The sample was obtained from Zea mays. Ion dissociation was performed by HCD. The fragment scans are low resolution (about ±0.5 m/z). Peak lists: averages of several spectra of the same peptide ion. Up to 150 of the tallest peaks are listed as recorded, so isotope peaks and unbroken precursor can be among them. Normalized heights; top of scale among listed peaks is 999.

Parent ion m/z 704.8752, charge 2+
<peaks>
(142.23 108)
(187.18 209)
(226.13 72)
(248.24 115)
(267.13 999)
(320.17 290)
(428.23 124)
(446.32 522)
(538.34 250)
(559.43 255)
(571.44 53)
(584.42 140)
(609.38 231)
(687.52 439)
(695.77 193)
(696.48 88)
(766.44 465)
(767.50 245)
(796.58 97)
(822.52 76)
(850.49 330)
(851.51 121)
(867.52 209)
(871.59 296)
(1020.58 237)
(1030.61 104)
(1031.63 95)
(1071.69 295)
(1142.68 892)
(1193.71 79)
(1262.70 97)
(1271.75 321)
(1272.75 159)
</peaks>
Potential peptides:
1. HEAAEALGAIGLEK [99%]
Monoisotopic mass: 1407.7358 Da
Intensity explained: 75%
Residues the ladder does not order: A4-E5, G8-A9, L12-E13
Interpreted peaks: b(2) 267.13, b(3)-18 320.17, y(4)-18 428.23, y(4) 446.32, b(5) 538.34, y(5) 559.43, b(6) 609.38, y(7) 687.52, prec-18^2+ 695.77, a(9) 822.52, b(9) 850.49, b(9) 13C 851.51, y(9) 871.59, b(11) 1020.58, y(11) 1071.69, y(12) 1142.68, b(13) 1262.70, y(13) 1271.75, y(13) 13C 1272.75